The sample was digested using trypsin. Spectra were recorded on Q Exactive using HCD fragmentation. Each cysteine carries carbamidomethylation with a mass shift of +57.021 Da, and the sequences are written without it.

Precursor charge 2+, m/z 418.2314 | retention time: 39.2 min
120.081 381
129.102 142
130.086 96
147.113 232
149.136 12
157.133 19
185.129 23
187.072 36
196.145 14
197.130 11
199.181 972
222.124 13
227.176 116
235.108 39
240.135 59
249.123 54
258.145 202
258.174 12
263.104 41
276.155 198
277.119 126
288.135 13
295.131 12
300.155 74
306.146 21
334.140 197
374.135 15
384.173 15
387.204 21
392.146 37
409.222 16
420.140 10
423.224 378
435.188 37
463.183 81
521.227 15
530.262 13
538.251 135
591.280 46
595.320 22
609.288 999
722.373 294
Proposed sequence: LIADFEK
Confidence: high, 99%
Modifications: none | Calculated monoisotopic mass: 834.4487 Da | Share of listed intensity explained: 95% | Cleavages seen: 6 of 6 | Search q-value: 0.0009 | Precursor neutral mass: 834.448 Da
Identified fragments: y(5) = 609.288; a(2) = 199.181; Imm-F = 120.081; y(3) = 423.224; y(6) = 722.373; y(1) = 147.113; y(2)-H2O = 258.145; y(2) = 276.155; internal ADF = 334.140; y(1)-H2O = 129.102; y(4) = 538.251; internal FE = 277.119; b(2) = 227.176; y(1)-NH3 = 130.086; internal ADFE = 463.183; internal IAD = 300.155; internal FE-CO = 249.123; y(5)-H2O = 591.280; internal DF = 263.104; internal DF-CO = 235.108; internal DFE = 392.146; internal AD = 187.072; internal IA = 185.129; internal IA-CO = 157.133; precursor-H2O 2+ = 409.222; y(4)-NH3 = 521.227; internal DFE-H2O = 374.135